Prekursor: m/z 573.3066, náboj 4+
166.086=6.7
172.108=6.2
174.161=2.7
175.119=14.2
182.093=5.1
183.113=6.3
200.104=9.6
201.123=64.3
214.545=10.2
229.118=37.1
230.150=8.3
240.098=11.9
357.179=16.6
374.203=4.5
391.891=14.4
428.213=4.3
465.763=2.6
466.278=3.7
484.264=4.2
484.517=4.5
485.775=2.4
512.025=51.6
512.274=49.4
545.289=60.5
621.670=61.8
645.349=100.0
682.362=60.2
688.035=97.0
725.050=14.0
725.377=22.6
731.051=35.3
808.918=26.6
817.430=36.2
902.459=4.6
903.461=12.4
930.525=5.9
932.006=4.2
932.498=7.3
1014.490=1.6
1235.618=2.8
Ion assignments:
y1	175.119
y4	466.278
y11^3+	391.891
y15^2+	817.430
y15^3+	545.289
y17^2+	932.006
y17^3+	621.670
y18^3+	645.349
y18^4+	484.264
y19^3+	688.035
y20^3+	731.051
b2	229.118
b3	357.179
b4	428.213
y15-NH3^2+	808.918
a2	201.123
QA-CO internal	172.108
QA internal	200.104
TK internal	230.150
y18^4+ isotope	484.517
Call: VEQATKPSFESGRRGPPPPPR
Conf.: 90%
Molecular formula: C100H160N32O30
Mass error: -0.2 ppm
Matched intensity: 68%
Bonds covered: 8 of 20
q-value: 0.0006

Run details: Biological source: Mus musculus. Sample conditions: material: nuclear extract; extract: GFP-trap immunoprecipitate. Protease used: trypsin. These are HCD spectra acquired on Q Exactive HF-X.